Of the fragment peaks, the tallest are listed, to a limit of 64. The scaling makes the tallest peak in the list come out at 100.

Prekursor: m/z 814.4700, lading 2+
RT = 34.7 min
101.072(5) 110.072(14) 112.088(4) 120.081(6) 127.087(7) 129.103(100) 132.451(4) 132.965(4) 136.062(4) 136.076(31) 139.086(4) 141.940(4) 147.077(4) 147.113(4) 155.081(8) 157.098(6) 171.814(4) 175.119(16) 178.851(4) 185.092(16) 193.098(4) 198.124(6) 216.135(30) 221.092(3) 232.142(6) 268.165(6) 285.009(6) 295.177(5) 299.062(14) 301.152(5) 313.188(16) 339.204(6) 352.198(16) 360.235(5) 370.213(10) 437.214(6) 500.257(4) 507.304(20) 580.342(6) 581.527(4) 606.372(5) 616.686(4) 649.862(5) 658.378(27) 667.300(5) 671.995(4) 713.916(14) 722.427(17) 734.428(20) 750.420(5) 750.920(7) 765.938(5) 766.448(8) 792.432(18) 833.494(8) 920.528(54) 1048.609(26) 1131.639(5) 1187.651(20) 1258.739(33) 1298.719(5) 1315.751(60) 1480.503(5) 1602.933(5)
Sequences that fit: {"PSKGPLQSVQVFGRK": "99%"}
Modifications: none; Precursor mass error: +3.0 ppm; Matched intensity: 71%; Bond coverage: 12 of 14; Residues the ladder does not order: P5-L6, G13-R14
Fragment ions:
m/z 129.103: y1-H2O
m/z 1315.751: y12
m/z 920.528: y8
m/z 1258.739: y11
m/z 216.135: SK internal
m/z 658.378: y12 2+
m/z 1048.609: y9
m/z 734.428: y6
m/z 507.304: y4
m/z 722.427: y13 2+
m/z 352.198: b4-H2O
m/z 185.092: b2
m/z 313.188: b3
m/z 713.916: y13-NH3 2+
m/z 370.213: b4
m/z 833.494: y7
m/z 155.081: GP internal
m/z 127.087: GP-CO internal
m/z 157.098: a2
m/z 268.165: GPL internal
m/z 198.124: SK-H2O internal
m/z 580.342: b6
m/z 339.204: PLQ internal
m/z 120.081: imm F
m/z 606.372: y5
m/z 101.072: imm Q
m/z 649.862: y12-NH3 2+
m/z 765.938: y14 2+
m/z 360.235: y3
m/z 1298.719: y12-NH3
m/z 295.177: b3-H2O
m/z 147.113: y1
m/z 112.088: imm R-NH3

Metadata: The sample was obtained from Homo sapiens. The sample: material: primary fibroblasts; treatment: untreated control; extract: nuclear protein fraction; method: LC-MS/MS Q Exactive, data-dependent, label-free. The protein sample was treated with trypsin for digestion. Fragmentation method: HCD.